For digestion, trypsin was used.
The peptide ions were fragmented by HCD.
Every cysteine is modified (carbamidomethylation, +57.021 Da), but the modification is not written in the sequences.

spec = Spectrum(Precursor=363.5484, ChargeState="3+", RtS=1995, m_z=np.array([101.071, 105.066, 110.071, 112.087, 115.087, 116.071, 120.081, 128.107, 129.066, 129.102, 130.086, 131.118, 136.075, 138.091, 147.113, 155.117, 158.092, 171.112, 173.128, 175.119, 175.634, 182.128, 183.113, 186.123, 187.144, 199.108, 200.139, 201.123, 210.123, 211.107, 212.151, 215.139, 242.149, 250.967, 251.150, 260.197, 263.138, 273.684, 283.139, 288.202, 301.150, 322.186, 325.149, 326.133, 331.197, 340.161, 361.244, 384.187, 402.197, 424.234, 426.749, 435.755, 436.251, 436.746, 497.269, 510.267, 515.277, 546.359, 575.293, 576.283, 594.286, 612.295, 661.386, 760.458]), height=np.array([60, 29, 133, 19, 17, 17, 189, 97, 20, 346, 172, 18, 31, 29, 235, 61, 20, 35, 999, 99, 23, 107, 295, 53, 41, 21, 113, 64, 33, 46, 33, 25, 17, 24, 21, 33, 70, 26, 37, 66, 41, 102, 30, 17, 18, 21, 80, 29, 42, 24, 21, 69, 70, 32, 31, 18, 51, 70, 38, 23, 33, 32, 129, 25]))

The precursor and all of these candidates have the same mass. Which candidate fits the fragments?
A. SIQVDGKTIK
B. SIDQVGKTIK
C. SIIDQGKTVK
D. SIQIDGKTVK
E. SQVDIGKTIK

A
Matching b and y ions: 9 for A, 6 for B, 2 for C, 3 for D and 5 for E.

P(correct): 0.99
Assignments: 147.113: y1, 260.197: y2, 361.244: y3, 546.359: y5, 273.684: y5^2+, 661.386: y6, 331.197: y6^2+, 760.458: y7, 201.123: b2, 129.102: y1-18, 130.086: y1-17, 435.755: y8-18^2+, 436.251: y8-17^2+, 183.113: b2-18, 173.128: a2, 186.123: int(GK), 187.144: int(TI-28), 215.139: int(TI), 242.149: int(IQ), 301.150: int(DGK), 402.197: int(DGKT), 101.071: immonium Q